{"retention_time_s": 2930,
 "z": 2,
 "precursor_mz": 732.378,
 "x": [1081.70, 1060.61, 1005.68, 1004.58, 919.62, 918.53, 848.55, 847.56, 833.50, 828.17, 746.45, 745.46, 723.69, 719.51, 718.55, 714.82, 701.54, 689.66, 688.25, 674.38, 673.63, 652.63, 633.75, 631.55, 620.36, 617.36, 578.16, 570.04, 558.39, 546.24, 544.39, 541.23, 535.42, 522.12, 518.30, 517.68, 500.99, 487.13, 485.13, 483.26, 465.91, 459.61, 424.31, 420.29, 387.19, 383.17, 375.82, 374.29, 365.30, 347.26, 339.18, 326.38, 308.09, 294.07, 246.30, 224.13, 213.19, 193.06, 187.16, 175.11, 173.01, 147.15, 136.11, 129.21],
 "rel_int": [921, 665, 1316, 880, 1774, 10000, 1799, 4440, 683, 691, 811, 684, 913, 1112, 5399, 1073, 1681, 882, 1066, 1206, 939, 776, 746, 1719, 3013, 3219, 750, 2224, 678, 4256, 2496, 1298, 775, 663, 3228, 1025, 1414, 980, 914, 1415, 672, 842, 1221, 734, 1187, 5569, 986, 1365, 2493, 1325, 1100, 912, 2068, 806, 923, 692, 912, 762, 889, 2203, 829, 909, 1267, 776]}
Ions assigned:
- y_1 +R, 175.11
- y_3 +AK, 374.29
- y_5 +GI, 544.39
- y_6 +S, 631.55
- y_7 +S, 718.55
- y_8 +E, 847.56
- y_8 2+, 424.31
- y_9 +A, 918.53
- y_10 +Y, 1081.70
- y_10 2+, 541.23
- y_11 2+ +G, 570.04
- y_12 2+ +T, 620.36
- b_4, 383.17
- b_5 +Y, 546.24
- b_6 +A, 617.36
- b_7 +E, 746.45
- b_8 +S, 833.50
- b_4-H2O, 365.30
- a_5, 518.30
- precursor-H2O 2+, 723.69
- imm. Y, 136.11
- y_7 isotope, 719.51
- y_8 isotope, 848.55
- y_9 isotope, 919.62
Matches:
- (pyro)-QLTGYAESSGIAKR | 99%
Explained intensity: 62%
Bond coverage: 10 of 13
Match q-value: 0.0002
From protein: DNA gyrase subunit B (gyrB, A0A2N9ARK0)
Position in protein: 304-317
Protein's organism: Methylorubrum extorquens
Observed mass: 1462.741 Da
Order taken from the database: Q1-L2, G10-I11, A12-K13

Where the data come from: Species of origin: Methylorubrum extorquens PA1. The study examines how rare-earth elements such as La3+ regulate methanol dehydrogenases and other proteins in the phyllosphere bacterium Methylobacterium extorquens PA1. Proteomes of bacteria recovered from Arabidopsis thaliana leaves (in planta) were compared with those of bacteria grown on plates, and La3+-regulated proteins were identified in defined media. The sample: strain: PA1; material: bacterial cells. The protease here was trypsin. Peptides were fragmented with HCD and the spectra were recorded on Orbitrap Fusion. Fragment masses are of low resolution, good to about 0.5 m/z.